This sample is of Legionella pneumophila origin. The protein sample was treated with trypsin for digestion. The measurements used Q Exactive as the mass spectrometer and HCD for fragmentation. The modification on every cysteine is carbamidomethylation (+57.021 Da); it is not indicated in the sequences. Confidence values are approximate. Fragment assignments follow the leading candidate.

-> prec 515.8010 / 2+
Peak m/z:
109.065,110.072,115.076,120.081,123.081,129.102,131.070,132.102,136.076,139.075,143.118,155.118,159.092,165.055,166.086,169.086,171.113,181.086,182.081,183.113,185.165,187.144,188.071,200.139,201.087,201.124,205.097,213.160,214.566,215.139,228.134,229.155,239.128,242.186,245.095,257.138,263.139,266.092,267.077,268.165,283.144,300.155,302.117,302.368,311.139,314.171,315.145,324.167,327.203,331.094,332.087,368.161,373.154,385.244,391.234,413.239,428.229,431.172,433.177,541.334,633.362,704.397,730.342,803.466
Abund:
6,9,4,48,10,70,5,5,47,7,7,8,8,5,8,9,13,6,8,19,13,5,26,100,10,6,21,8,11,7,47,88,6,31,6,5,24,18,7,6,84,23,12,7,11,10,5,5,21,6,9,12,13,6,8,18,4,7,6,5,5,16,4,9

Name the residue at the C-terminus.
Phenylalanine (F).

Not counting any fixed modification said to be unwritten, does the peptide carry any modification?
No, none.

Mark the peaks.
* 166.086 = y1
* 263.139 = y2
* 391.234 = y3
* 633.362 = y5
* 704.397 = y6
* 803.466 = y7
* 228.134 = b2
* 327.203 = b3
* 200.139 = a2
* 300.155 = int(VAE)
* 314.171 = int(AEL)
* 413.239 = int(LVAE)
* 120.081 = imm F

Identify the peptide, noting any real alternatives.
{"NLVAELKPF": "very strong, 99%"}

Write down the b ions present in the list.
b2 and b3.

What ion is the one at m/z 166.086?
The annotation at m/z 166.086 is y1, which stands for the last residue (F), charge 1+.

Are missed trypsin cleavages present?
No site was missed.